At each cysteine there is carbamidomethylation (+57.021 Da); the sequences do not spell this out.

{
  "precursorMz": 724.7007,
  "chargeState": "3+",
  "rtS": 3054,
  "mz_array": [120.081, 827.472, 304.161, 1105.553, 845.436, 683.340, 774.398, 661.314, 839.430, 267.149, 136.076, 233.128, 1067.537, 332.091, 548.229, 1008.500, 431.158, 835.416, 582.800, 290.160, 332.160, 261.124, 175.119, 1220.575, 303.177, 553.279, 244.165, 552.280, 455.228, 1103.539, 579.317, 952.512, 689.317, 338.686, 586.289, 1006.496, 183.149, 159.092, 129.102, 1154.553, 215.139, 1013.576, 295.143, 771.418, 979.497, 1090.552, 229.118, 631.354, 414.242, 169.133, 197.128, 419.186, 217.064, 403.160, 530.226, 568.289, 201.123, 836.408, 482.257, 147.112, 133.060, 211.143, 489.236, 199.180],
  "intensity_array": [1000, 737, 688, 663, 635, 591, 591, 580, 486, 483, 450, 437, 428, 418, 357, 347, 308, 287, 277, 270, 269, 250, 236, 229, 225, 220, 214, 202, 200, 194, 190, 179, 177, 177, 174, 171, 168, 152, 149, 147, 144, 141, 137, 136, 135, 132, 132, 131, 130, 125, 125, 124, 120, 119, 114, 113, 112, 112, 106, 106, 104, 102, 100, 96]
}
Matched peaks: 175.119 = y1, 304.161 = y2, 419.186 = y3, 548.229 = y4, 661.314 = y5, 774.398 = y6, 845.436 = y7, 1008.500 = y8, 1105.553 = y9, 553.279 = y9²⁺, 1220.575 = y10, 482.257 = b5, 579.317 = b6, 839.430 = b8, 952.512 = b9, 1067.537 = b10, 530.226 = y4-H2O, 332.160 = PYA internal, 455.228 = PPPY internal, 489.236 = PYID internal, 586.289 = PPYID internal, 683.340 = PPPYID internal, 136.076 = Imm-Y
Assignment: TPVSPPPYIDPYALLEDER
Confidence: probable, 95%
Modified residues: none; Molecular formula: C100H150N22O32; Precursor error: +0.7 ppm; Explained intensity: 47%; Neutral mass: 2171.080 Da; Order not fixed by the main ion series: T1-P5, P7-Y8

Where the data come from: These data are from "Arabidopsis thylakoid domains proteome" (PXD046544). organism=Arabidopsis thaliana. The sample: strain: Col-0; genotype: wild type; material: thylakoid stroma lamellae fraction. Proteolysis: trypsin. Instrument = Q Exactive; fragmentation = HCD.